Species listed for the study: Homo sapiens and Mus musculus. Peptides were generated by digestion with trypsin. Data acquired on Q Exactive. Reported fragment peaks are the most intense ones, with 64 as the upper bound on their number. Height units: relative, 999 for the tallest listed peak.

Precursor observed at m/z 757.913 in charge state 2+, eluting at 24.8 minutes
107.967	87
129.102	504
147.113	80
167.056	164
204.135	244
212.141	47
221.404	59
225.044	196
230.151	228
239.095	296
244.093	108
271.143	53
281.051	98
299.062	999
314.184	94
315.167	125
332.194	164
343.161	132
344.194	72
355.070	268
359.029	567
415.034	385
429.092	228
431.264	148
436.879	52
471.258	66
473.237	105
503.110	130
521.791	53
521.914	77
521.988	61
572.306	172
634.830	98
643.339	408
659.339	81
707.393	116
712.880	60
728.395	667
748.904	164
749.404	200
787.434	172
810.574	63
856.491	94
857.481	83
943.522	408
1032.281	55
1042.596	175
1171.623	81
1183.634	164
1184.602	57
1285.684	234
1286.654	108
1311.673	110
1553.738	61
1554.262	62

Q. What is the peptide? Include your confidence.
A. TKNEVSKPAEVQGK
Estimated probability: 99%

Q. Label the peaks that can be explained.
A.
129.10: y1-H2O
147.11: y1
204.14: y2
212.14: b2-H2O
230.15: b2
244.09: internal-NE
314.18: y3-H2O
315.17: y3-NH3
332.19: y3
343.16: internal-NEV
344.19: b3
431.26: y4
471.26: internal-KNEV
473.24: b4
572.31: b5
634.83: y12-NH3++
643.34: y12++
659.34: b6
707.39: y13++
728.40: y7
748.90: p-H2O++
749.40: p-NH3++
787.43: b7
856.49: y8
943.52: y9
1042.60: y10
1171.62: y11
1183.63: b11
1285.68: y12

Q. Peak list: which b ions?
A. b2, b3, b4, b5, b6, b7 and b11.

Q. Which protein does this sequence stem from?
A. Protein salvador homolog 1 (SAV1, Q9H4B6, Homo sapiens), residues 7 to 20; number of other genes with the same peptide: 1.

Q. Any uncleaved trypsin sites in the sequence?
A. 1, on the C-terminal side of K2.